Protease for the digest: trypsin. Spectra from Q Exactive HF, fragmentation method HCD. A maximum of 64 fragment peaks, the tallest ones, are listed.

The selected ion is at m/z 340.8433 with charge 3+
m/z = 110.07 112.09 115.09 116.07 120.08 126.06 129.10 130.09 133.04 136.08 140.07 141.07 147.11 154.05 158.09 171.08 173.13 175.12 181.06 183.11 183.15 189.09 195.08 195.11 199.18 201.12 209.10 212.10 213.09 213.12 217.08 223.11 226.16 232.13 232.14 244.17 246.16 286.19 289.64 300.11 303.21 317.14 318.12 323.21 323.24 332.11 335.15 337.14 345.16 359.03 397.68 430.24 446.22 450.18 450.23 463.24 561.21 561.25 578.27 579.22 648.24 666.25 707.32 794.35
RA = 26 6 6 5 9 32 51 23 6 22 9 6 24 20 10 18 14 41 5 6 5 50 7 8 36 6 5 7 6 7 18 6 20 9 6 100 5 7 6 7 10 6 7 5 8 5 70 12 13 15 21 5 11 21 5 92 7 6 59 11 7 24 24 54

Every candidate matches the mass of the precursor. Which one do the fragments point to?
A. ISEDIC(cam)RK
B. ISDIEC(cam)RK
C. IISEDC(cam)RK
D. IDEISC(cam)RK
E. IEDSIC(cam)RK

Final answer: C, IISEDC(cam)RK.

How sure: 99%
Fragment assignments:
| m/z | ion |
|---|---|
| 112.09 | immonium R-NH3 |
| 129.10 | y1-H2O |
| 130.09 | y1-NH3 |
| 133.04 | immonium C(cam) |
| 147.11 | y1 |
| 199.18 | a2 |
| 232.13 | y3^2 |
| 286.19 | y2-NH3 |
| 289.64 | y4^2 |
| 303.21 | y2 |
| 332.11 | SED internal |
| 345.16 | y5-H2O^2 |
| 397.68 | y6^2 |
| 446.22 | y3-NH3 |
| 463.24 | y3 |
| 561.21 | EDC(cam)R internal |
| 561.25 | y4-NH3 |
| 578.27 | y4 |
| 707.32 | y5 |
| 794.35 | y6 |